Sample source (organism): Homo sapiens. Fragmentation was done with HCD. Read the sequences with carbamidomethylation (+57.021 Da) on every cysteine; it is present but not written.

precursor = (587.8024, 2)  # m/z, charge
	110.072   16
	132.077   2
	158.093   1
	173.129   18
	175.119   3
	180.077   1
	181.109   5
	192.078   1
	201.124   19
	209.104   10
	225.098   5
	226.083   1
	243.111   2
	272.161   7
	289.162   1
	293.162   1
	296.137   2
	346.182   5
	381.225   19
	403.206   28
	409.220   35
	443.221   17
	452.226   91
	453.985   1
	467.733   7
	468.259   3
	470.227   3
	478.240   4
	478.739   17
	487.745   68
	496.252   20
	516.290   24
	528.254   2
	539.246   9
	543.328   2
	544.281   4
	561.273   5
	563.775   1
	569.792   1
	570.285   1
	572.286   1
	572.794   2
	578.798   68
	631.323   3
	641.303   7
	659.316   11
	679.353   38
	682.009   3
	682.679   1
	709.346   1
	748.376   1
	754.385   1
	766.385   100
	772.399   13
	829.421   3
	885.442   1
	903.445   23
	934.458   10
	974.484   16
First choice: SLAHSYLGGGGR
Conf.: 99%
Mods: none; Theoretical neutral mass: 1173.5891 Da; Cleavages seen: 10 of 11; Order not fixed by the main ion series: none
Ion assignments: 766.39 = y8 | 452.23 = y9^2+ | 578.80 = parent-H2O^2+ | 487.75 = y10^2+ | 679.35 = y7 | 409.22 = b4 | 403.21 = y5 | 516.29 = y6 | 903.45 = y9 | 496.25 = b5 | 381.23 = a4 | 201.12 = b2 | 173.13 = a2 | 443.22 = y9-H2O^2+ | 478.74 = y10-H2O^2+ | 974.48 = y10 | 110.07 = Imm-H | 772.40 = b7 | 659.32 = b6 | 209.10 = internal AH | 641.30 = b6-H2O | 272.16 = b3 | 181.11 = internal AH-CO | 346.18 = y4 | 225.10 = internal HS | 544.28 = y11^2+ | 478.24 = b5-H2O | 468.26 = a5 | 829.42 = b8 | 631.32 = a6 | 175.12 = y1 | 296.14 = internal AHS | 748.38 = y8-H2O | 885.44 = y9-H2O | 754.39 = b7-H2O | 158.09 = y1-NH3 | 289.16 = y3